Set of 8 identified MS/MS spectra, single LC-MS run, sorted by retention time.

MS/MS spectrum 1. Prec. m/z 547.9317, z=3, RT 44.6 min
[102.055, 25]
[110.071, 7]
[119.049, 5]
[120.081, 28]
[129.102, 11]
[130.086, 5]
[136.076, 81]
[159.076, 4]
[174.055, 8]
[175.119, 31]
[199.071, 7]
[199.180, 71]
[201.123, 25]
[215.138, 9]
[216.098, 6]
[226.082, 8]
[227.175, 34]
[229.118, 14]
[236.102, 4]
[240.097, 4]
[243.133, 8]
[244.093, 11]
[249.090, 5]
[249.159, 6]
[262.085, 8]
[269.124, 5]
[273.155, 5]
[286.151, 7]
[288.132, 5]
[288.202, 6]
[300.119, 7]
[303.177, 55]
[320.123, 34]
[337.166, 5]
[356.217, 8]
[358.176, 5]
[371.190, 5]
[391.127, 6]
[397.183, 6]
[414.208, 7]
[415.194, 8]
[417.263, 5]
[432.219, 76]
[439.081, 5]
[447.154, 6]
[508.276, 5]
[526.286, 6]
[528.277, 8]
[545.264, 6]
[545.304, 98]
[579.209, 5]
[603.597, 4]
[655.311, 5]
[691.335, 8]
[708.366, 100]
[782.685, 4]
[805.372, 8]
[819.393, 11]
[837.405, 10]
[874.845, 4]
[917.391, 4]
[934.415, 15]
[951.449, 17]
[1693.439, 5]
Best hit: LLESTM[+15.9949]NEYIEQR, probability 0.99
Chemical formula: C69H112N18O26S
Monoisotopic mass: 1640.7716 Da
Bonds covered: 9 of 12
Measured neutral mass: 1640.773 Da
Order not shown by the fragments: S4-M6
Identified fragments:
[102.055, 25] <immonium E>
[110.071, 7] <?>
[119.049, 5] <?>
[120.081, 28] <?>
[129.102, 11] <?>
[130.086, 5] <?>
[136.076, 81] <immonium Y>
[159.076, 4] <?>
[174.055, 8] <?>
[175.119, 31] <y1>
[199.071, 7] <?>
[199.180, 71] <a2>
[201.123, 25] <?>
[215.138, 9] <internal LE-CO>
[216.098, 6] <internal NE-CO>
[226.082, 8] <internal NE-H2O>
[227.175, 34] <b2>
[229.118, 14] <?>
[236.102, 4] <?>
[240.097, 4] <?>
[243.133, 8] <internal LE>
[244.093, 11] <internal NE>
[249.090, 5] <internal TM[+15.9949]>
[249.159, 6] <?>
[262.085, 8] <internal M[+15.9949]N>
[269.124, 5] <?>
[273.155, 5] <y4^2>
[286.151, 7] <y2-NH3>
[288.132, 5] <?>
[288.202, 6] <?>
[300.119, 7] <?>
[303.177, 55] <y2>
[320.123, 34] <?>
[337.166, 5] <?>
[356.217, 8] <b3>
[358.176, 5] <?>
[371.190, 5] <internal IEQ>
[391.127, 6] <internal M[+15.9949]NE>
[397.183, 6] <?>
[414.208, 7] <y3-H2O>
[415.194, 8] <y3-NH3>
[417.263, 5] <?>
[432.219, 76] <y3>
[439.081, 5] <?>
[447.154, 6] <?>
[508.276, 5] <?>
[526.286, 6] <b5-H2O>
[528.277, 8] <y4-NH3>
[545.264, 6] <?>
[545.304, 98] <y4>
[579.209, 5] <?>
[603.597, 4] <?>
[655.311, 5] <?>
[691.335, 8] <b6>
[708.366, 100] <y5>
[782.685, 4] <?>
[805.372, 8] <b7>
[819.393, 11] <y6-H2O>
[837.405, 10] <y6>
[874.845, 4] <?>
[917.391, 4] <b8-NH3>
[934.415, 15] <b8>
[951.449, 17] <y7>
[1693.439, 5] <?>

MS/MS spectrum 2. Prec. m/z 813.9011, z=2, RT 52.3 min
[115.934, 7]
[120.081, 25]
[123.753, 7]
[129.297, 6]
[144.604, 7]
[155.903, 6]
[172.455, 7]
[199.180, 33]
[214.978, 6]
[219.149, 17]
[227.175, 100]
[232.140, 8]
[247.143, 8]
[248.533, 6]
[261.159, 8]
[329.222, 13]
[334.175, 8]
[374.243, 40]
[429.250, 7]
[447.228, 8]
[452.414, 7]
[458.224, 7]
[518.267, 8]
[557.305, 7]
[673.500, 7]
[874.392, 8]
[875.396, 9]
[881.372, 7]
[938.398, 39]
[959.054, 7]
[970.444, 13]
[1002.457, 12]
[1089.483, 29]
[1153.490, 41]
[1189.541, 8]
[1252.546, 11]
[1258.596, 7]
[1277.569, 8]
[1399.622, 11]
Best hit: ILFVSQGSEM[+15.9949]ASQGR via the M+1 peak, probability 0.99
Chemical formula: C68H112N20O24S
Monoisotopic mass: 1624.7879 Da
Bonds covered: 8 of 14
Measured neutral mass: 1625.788 Da (M+1 peak)
Order not shown by the fragments: S5-Q6, S8-M10, S12-Q13, G14-R15
Identified fragments:
[115.934, 7] <?>
[120.081, 25] <immonium F>
[123.753, 7] <?>
[129.297, 6] <?>
[144.604, 7] <?>
[155.903, 6] <?>
[172.455, 7] <?>
[199.180, 33] <a2>
[214.978, 6] <?>
[219.149, 17] <internal FV-CO>
[227.175, 100] <b2>
[232.140, 8] <y2>
[247.143, 8] <internal FV>
[248.533, 6] <?>
[261.159, 8] <internal LF>
[329.222, 13] <?>
[334.175, 8] <internal FVS>
[374.243, 40] <b3>
[429.250, 7] <?>
[447.228, 8] <y4>
[452.414, 7] <?>
[458.224, 7] <?>
[518.267, 8] <y5>
[557.305, 7] <?>
[673.500, 7] <?>
[874.392, 8] <?>
[875.396, 9] <?>
[881.372, 7] <y8>
[938.398, 39] <y9>
[959.054, 7] <?>
[970.444, 13] <?>
[1002.457, 12] <y10-CH4SO>
[1089.483, 29] <y11-CH4SO>
[1153.490, 41] <y11>
[1189.541, 8] <?>
[1252.546, 11] <y12>
[1258.596, 7] <?>
[1277.569, 8] <?>
[1399.622, 11] <y13>

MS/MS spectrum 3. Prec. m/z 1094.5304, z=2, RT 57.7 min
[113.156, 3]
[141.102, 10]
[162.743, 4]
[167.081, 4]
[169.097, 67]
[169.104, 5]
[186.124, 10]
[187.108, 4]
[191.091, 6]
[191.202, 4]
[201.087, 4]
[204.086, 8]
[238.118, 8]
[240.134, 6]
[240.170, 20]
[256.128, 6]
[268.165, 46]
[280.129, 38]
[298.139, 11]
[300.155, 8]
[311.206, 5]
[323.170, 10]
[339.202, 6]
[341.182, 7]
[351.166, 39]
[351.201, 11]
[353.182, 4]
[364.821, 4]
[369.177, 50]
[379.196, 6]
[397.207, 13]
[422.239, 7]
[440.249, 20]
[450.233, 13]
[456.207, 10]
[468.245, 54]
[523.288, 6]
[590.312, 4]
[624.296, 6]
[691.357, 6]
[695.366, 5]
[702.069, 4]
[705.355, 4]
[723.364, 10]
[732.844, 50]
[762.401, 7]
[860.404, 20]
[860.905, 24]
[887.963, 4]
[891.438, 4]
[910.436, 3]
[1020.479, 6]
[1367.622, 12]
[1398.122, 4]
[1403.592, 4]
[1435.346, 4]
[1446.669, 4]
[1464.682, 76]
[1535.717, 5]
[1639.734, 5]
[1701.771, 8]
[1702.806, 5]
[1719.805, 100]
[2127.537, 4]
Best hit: EAPAVPSAPPSYEEATSGEGLK via the M+1 peak, probability 0.99
Chemical formula: C95H147N23O36
Monoisotopic mass: 2186.0379 Da
Bonds covered: 12 of 21
Measured neutral mass: 2187.046 Da (M+1 peak)
Order not shown by the fragments: E1-A2, P6-S7, P10-Y12, S17-K22
Identified fragments:
[113.156, 3] <?>
[141.102, 10] <internal AP-CO>
[162.743, 4] <?>
[167.081, 4] <?>
[169.097, 67] <internal AP>
[169.104, 5] <?>
[186.124, 10] <?>
[187.108, 4] <?>
[191.091, 6] <?>
[191.202, 4] <?>
[201.087, 4] <b2>
[204.086, 8] <?>
[238.118, 8] <internal PSA-H2O>
[240.134, 6] <internal APA>
[240.170, 20] <?>
[256.128, 6] <internal PSA>
[268.165, 46] <internal PAV>
[280.129, 38] <b3-H2O>
[298.139, 11] <b3>
[300.155, 8] <internal EGL>
[311.206, 5] <?>
[323.170, 10] <?>
[339.202, 6] <internal APAV>
[341.182, 7] <a4>
[351.166, 39] <b4-H2O>
[351.201, 11] <?>
[353.182, 4] <internal PSAP>
[364.821, 4] <?>
[369.177, 50] <b4>
[379.196, 6] <?>
[397.207, 13] <?>
[422.239, 7] <?>
[440.249, 20] <a5>
[450.233, 13] <b5-H2O>
[456.207, 10] <?>
[468.245, 54] <b5>
[523.288, 6] <internal PAVPSA>
[590.312, 4] <y6>
[624.296, 6] <?>
[691.357, 6] <y7>
[695.366, 5] <a8>
[702.069, 4] <?>
[705.355, 4] <b8-H2O>
[723.364, 10] <b8>
[732.844, 50] <y14^2>
[762.401, 7] <y8>
[860.404, 20] <y17^2>
[860.905, 24] <y17^2 M+1>
[887.963, 4] <?>
[891.438, 4] <y9>
[910.436, 3] <?>
[1020.479, 6] <y10>
[1367.622, 12] <y13>
[1398.122, 4] <?>
[1403.592, 4] <?>
[1435.346, 4] <?>
[1446.669, 4] <y14-H2O>
[1464.682, 76] <y14>
[1535.717, 5] <y15>
[1639.734, 5] <?>
[1701.771, 8] <?>
[1702.806, 5] <?>
[1719.805, 100] <y17>
[2127.537, 4] <?>

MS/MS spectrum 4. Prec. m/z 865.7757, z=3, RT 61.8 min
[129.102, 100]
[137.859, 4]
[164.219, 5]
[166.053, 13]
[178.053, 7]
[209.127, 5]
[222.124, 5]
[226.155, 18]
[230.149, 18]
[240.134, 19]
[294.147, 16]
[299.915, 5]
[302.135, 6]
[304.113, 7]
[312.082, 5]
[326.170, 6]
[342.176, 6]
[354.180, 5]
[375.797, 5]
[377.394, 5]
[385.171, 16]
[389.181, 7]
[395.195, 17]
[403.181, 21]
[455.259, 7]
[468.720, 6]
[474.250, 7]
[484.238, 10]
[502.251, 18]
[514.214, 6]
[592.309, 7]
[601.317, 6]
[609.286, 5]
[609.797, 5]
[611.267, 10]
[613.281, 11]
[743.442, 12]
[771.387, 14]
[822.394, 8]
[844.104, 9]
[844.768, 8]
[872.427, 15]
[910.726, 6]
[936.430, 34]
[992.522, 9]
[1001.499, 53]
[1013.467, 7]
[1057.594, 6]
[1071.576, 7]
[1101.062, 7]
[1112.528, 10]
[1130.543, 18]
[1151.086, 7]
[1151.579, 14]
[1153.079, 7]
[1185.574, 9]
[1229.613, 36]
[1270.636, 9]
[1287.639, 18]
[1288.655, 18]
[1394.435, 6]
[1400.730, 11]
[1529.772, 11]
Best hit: KPYQLIAQESEIEKPIDSETKM[+15.9949] via the M+2 peak, probability 0.99
Chemical formula: C113H185N27O40S
Monoisotopic mass: 2592.2993 Da
Bonds covered: 11 of 21
Measured neutral mass: 2594.305 Da (M+2 peak)
Order not shown by the fragments: K1-P2, Y3-I6, A7-E9, S10-E11, P15-D17, S18-E19
Identified fragments:
[129.102, 100] <?>
[137.859, 4] <?>
[164.219, 5] <?>
[166.053, 13] <y1>
[178.053, 7] <?>
[209.127, 5] <b2-NH3>
[222.124, 5] <?>
[226.155, 18] <b2>
[230.149, 18] <y2-CH4SO>
[240.134, 19] <?>
[294.147, 16] <y2>
[299.915, 5] <?>
[302.135, 6] <?>
[304.113, 7] <?>
[312.082, 5] <?>
[326.170, 6] <internal PID>
[342.176, 6] <?>
[354.180, 5] <?>
[375.797, 5] <?>
[377.394, 5] <?>
[385.171, 16] <?>
[389.181, 7] <internal PYQ>
[395.195, 17] <y3>
[403.181, 21] <?>
[455.259, 7] <?>
[468.720, 6] <y8^2>
[474.250, 7] <?>
[484.238, 10] <?>
[502.251, 18] <?>
[514.214, 6] <?>
[592.309, 7] <?>
[601.317, 6] <?>
[609.286, 5] <?>
[609.797, 5] <?>
[611.267, 10] <y5>
[613.281, 11] <?>
[743.442, 12] <b6>
[771.387, 14] <?>
[822.394, 8] <?>
[844.104, 9] <?>
[844.768, 8] <?>
[872.427, 15] <y8-CH4SO>
[910.726, 6] <?>
[936.430, 34] <y8>
[992.522, 9] <?>
[1001.499, 53] <?>
[1013.467, 7] <?>
[1057.594, 6] <?>
[1071.576, 7] <b9>
[1101.062, 7] <?>
[1112.528, 10] <?>
[1130.543, 18] <?>
[1151.086, 7] <?>
[1151.579, 14] <?>
[1153.079, 7] <?>
[1185.574, 9] <?>
[1229.613, 36] <?>
[1270.636, 9] <b11-NH3>
[1287.639, 18] <b11>
[1288.655, 18] <y11-H2O>
[1394.435, 6] <?>
[1400.730, 11] <b12>
[1529.772, 11] <b13>

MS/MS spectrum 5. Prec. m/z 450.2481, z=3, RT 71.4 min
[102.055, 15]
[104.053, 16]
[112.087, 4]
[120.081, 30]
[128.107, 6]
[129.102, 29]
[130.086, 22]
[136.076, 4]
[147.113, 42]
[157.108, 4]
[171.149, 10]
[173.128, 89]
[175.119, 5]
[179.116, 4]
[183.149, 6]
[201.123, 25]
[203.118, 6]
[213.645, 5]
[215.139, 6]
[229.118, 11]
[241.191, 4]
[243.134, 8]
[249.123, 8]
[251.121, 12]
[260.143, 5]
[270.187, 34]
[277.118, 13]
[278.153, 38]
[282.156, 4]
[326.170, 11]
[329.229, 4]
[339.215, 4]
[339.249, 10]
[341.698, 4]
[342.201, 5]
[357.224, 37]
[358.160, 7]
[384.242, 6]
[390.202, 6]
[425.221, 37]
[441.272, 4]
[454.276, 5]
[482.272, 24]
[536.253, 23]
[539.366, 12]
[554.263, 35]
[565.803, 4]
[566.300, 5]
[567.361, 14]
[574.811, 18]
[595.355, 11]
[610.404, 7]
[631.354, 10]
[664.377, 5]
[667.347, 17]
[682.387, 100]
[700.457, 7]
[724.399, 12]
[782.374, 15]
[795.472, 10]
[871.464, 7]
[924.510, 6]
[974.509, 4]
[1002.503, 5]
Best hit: SLRPLDLEFMK, probability 0.99
Chemical formula: C61H101N15O17S
Monoisotopic mass: 1347.7221 Da
Bonds covered: 10 of 10
Measured neutral mass: 1347.722 Da
Order not shown by the fragments: none
Identified fragments:
[102.055, 15] <immonium E>
[104.053, 16] <immonium M>
[112.087, 4] <immonium R-NH3>
[120.081, 30] <immonium F>
[128.107, 6] <?>
[129.102, 29] <y1-H2O>
[130.086, 22] <y1-NH3>
[136.076, 4] <?>
[147.113, 42] <y1>
[157.108, 4] <?>
[171.149, 10] <?>
[173.128, 89] <a2>
[175.119, 5] <?>
[179.116, 4] <b3^2>
[183.149, 6] <?>
[201.123, 25] <b2>
[203.118, 6] <?>
[213.645, 5] <?>
[215.139, 6] <internal LE-CO>
[229.118, 11] <internal LD>
[241.191, 4] <?>
[243.134, 8] <internal LE>
[249.123, 8] <internal EF-CO>
[251.121, 12] <?>
[260.143, 5] <y2-H2O>
[270.187, 34] <?>
[277.118, 13] <internal EF>
[278.153, 38] <y2>
[282.156, 4] <?>
[326.170, 11] <internal PLD>
[329.229, 4] <a3>
[339.215, 4] <b3-H2O>
[339.249, 10] <?>
[341.698, 4] <b6^2>
[342.201, 5] <internal LDL>
[357.224, 37] <b3>
[358.160, 7] <internal DLE>
[384.242, 6] <?>
[390.202, 6] <internal LEF>
[425.221, 37] <y3>
[441.272, 4] <?>
[454.276, 5] <b4>
[482.272, 24] <internal RPLD>
[536.253, 23] <y4-H2O>
[539.366, 12] <a5>
[554.263, 35] <y4>
[565.803, 4] <y9-H2O^2>
[566.300, 5] <y9-NH3^2>
[567.361, 14] <b5>
[574.811, 18] <y9^2>
[595.355, 11] <?>
[610.404, 7] <?>
[631.354, 10] <y10^2>
[664.377, 5] <b6-H2O>
[667.347, 17] <y5>
[682.387, 100] <b6>
[700.457, 7] <?>
[724.399, 12] <?>
[782.374, 15] <y6>
[795.472, 10] <b7>
[871.464, 7] <?>
[924.510, 6] <b8>
[974.509, 4] <y8-H2O>
[1002.503, 5] <?>

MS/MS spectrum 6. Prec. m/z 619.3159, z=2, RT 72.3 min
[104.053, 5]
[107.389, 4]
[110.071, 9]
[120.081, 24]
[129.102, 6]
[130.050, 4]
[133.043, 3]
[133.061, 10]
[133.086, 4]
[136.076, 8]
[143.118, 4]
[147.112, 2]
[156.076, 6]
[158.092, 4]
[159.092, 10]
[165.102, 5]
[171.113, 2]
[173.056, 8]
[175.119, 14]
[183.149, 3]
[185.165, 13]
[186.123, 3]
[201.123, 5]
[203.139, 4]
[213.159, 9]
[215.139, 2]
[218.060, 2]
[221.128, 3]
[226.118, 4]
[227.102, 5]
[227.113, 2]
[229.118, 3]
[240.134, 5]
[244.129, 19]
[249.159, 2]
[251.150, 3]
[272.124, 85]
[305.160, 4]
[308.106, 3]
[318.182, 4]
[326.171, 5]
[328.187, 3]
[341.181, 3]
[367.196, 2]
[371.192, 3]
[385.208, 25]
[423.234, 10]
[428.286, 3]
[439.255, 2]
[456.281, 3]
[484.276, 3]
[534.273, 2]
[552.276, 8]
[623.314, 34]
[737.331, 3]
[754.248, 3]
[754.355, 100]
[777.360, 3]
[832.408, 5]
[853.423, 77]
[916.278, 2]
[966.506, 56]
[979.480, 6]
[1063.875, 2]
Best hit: DGVLVMAETFR, probability 0.99
Chemical formula: C54H88N14O17S
Monoisotopic mass: 1236.6173 Da
Bonds covered: 8 of 10
Measured neutral mass: 1236.617 Da
Order not shown by the fragments: D1-G2, T9-F10
Identified fragments:
[104.053, 5] <immonium M>
[107.389, 4] <?>
[110.071, 9] <?>
[120.081, 24] <immonium F>
[129.102, 6] <?>
[130.050, 4] <?>
[133.043, 3] <?>
[133.061, 10] <?>
[133.086, 4] <?>
[136.076, 8] <?>
[143.118, 4] <?>
[147.112, 2] <?>
[156.076, 6] <?>
[158.092, 4] <y1-NH3>
[159.092, 10] <?>
[165.102, 5] <?>
[171.113, 2] <?>
[173.056, 8] <b2>
[175.119, 14] <y1>
[183.149, 3] <?>
[185.165, 13] <internal VL-CO>
[186.123, 3] <?>
[201.123, 5] <?>
[203.139, 4] <?>
[213.159, 9] <internal VL>
[215.139, 2] <?>
[218.060, 2] <?>
[221.128, 3] <?>
[226.118, 4] <?>
[227.102, 5] <?>
[227.113, 2] <?>
[229.118, 3] <?>
[240.134, 5] <?>
[244.129, 19] <a3>
[249.159, 2] <?>
[251.150, 3] <?>
[272.124, 85] <b3>
[305.160, 4] <y2-NH3>
[308.106, 3] <?>
[318.182, 4] <?>
[326.171, 5] <?>
[328.187, 3] <?>
[341.181, 3] <?>
[367.196, 2] <b4-H2O>
[371.192, 3] <?>
[385.208, 25] <b4>
[423.234, 10] <y3>
[428.286, 3] <?>
[439.255, 2] <?>
[456.281, 3] <a5>
[484.276, 3] <b5>
[534.273, 2] <?>
[552.276, 8] <y4>
[623.314, 34] <y5>
[737.331, 3] <y6-NH3>
[754.248, 3] <?>
[754.355, 100] <y6>
[777.360, 3] <?>
[832.408, 5] <?>
[853.423, 77] <y7>
[916.278, 2] <?>
[966.506, 56] <y8>
[979.480, 6] <?>
[1063.875, 2] <?>

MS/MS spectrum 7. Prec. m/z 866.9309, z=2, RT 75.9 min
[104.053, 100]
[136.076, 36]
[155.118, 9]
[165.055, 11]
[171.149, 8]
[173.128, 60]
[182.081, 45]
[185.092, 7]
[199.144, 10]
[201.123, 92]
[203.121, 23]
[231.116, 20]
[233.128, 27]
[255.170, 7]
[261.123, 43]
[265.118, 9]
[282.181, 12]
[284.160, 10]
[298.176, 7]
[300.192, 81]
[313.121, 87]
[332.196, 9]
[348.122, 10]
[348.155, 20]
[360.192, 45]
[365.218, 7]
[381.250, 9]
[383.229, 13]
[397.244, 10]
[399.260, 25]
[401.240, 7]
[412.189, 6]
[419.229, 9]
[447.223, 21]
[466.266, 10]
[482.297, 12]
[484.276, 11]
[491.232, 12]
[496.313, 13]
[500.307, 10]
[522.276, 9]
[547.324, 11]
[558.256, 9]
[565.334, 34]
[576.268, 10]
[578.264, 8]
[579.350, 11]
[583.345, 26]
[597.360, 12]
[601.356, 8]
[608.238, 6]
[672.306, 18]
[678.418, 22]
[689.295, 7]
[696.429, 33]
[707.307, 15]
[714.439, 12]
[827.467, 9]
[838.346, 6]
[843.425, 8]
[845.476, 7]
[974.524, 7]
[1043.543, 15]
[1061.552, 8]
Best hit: TVVVTTIMESPYVMY, probability 0.99
Chemical formula: C79H125N15O24S2
Monoisotopic mass: 1731.8463 Da
Bonds covered: 12 of 14
Measured neutral mass: 1731.847 Da
Order not shown by the fragments: T1-V2, P11-Y12
Identified fragments:
[104.053, 100] <immonium M>
[136.076, 36] <immonium Y>
[155.118, 9] <?>
[165.055, 11] <?>
[171.149, 8] <internal VV-CO>
[173.128, 60] <a2>
[182.081, 45] <y1>
[185.092, 7] <internal SP>
[199.144, 10] <internal VV>
[201.123, 92] <b2>
[203.121, 23] <internal VM-CO>
[231.116, 20] <internal VM>
[233.128, 27] <internal PY-CO>
[255.170, 7] <?>
[261.123, 43] <internal PY>
[265.118, 9] <?>
[282.181, 12] <b3-H2O>
[284.160, 10] <?>
[298.176, 7] <?>
[300.192, 81] <b3>
[313.121, 87] <y2>
[332.196, 9] <?>
[348.122, 10] <internal MES>
[348.155, 20] <internal SPY>
[360.192, 45] <internal PYV>
[365.218, 7] <?>
[381.250, 9] <b4-H2O>
[383.229, 13] <?>
[397.244, 10] <?>
[399.260, 25] <b4>
[401.240, 7] <internal VVTT>
[412.189, 6] <y3>
[419.229, 9] <?>
[447.223, 21] <internal TTIM>
[466.266, 10] <?>
[482.297, 12] <b5-H2O>
[484.276, 11] <?>
[491.232, 12] <internal PYVM>
[496.313, 13] <?>
[500.307, 10] <b5>
[522.276, 9] <?>
[547.324, 11] <?>
[558.256, 9] <?>
[565.334, 34] <?>
[576.268, 10] <?>
[578.264, 8] <?>
[579.350, 11] <?>
[583.345, 26] <b6-H2O>
[597.360, 12] <?>
[601.356, 8] <b6>
[608.238, 6] <?>
[672.306, 18] <y5>
[678.418, 22] <?>
[689.295, 7] <?>
[696.429, 33] <b7-H2O>
[707.307, 15] <?>
[714.439, 12] <b7>
[827.467, 9] <b8-H2O>
[838.346, 6] <?>
[843.425, 8] <?>
[845.476, 7] <b8>
[974.524, 7] <b9>
[1043.543, 15] <b10-H2O>
[1061.552, 8] <b10>

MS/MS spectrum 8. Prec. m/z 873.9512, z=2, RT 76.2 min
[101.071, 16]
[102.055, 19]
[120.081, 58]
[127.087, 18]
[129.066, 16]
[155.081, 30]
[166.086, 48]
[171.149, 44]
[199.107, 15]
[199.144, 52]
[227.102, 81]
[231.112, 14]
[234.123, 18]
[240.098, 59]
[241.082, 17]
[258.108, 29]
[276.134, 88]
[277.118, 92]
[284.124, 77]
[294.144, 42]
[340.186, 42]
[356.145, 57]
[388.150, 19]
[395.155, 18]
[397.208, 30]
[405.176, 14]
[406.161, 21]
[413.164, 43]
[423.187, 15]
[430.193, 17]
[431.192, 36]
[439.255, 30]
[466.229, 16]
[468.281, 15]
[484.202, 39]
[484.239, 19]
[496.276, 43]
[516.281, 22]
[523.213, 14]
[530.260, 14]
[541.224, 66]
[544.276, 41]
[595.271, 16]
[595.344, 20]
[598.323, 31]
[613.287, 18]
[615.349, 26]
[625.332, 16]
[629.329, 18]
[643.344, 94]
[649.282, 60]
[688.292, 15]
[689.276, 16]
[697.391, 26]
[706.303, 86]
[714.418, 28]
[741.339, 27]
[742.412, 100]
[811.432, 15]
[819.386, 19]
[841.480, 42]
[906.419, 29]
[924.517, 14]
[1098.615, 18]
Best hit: VVFGPELVSLGPEEQF, probability 0.99
Chemical formula: C82H123N17O25
Monoisotopic mass: 1745.8876 Da
Bonds covered: 10 of 15
Measured neutral mass: 1745.888 Da
Order not shown by the fragments: F3-E6, P12-E13
Identified fragments:
[101.071, 16] <immonium Q>
[102.055, 19] <immonium E>
[120.081, 58] <immonium F>
[127.087, 18] <?>
[129.066, 16] <?>
[155.081, 30] <?>
[166.086, 48] <y1>
[171.149, 44] <a2>
[199.107, 15] <?>
[199.144, 52] <b2>
[227.102, 81] <?>
[231.112, 14] <?>
[234.123, 18] <?>
[240.098, 59] <?>
[241.082, 17] <?>
[258.108, 29] <?>
[276.134, 88] <y2-H2O>
[277.118, 92] <y2-NH3>
[284.124, 77] <internal GPE>
[294.144, 42] <y2>
[340.186, 42] <internal PEL>
[356.145, 57] <internal PEE>
[388.150, 19] <?>
[395.155, 18] <?>
[397.208, 30] <internal GPEL>
[405.176, 14] <y3-H2O>
[406.161, 21] <y3-NH3>
[413.164, 43] <internal GPEE>
[423.187, 15] <y3>
[430.193, 17] <?>
[431.192, 36] <internal FGPE>
[439.255, 30] <internal PELV>
[466.229, 16] <?>
[468.281, 15] <?>
[484.202, 39] <internal PEEQ>
[484.239, 19] <?>
[496.276, 43] <?>
[516.281, 22] <?>
[523.213, 14] <?>
[530.260, 14] <?>
[541.224, 66] <?>
[544.276, 41] <?>
[595.271, 16] <?>
[595.344, 20] <?>
[598.323, 31] <?>
[613.287, 18] <?>
[615.349, 26] <?>
[625.332, 16] <?>
[629.329, 18] <b6>
[643.344, 94] <?>
[649.282, 60] <y5>
[688.292, 15] <y6-H2O>
[689.276, 16] <y6-NH3>
[697.391, 26] <?>
[706.303, 86] <y6>
[714.418, 28] <a7>
[741.339, 27] <?>
[742.412, 100] <b7>
[811.432, 15] <?>
[819.386, 19] <y7>
[841.480, 42] <b8>
[906.419, 29] <y8>
[924.517, 14] <?>
[1098.615, 18] <b11>

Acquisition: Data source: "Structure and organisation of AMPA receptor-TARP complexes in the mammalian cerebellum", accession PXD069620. The sample comes from Sus scrofa domesticus. Experimental condition: material: cerebellar synaptosome AMPA receptor complexes; treatment: GluA4 nanobody (Nb74) pull-down. The digestion used trypsin. Note that the data were acquired on Q Exactive Plus with HCD fragmentation.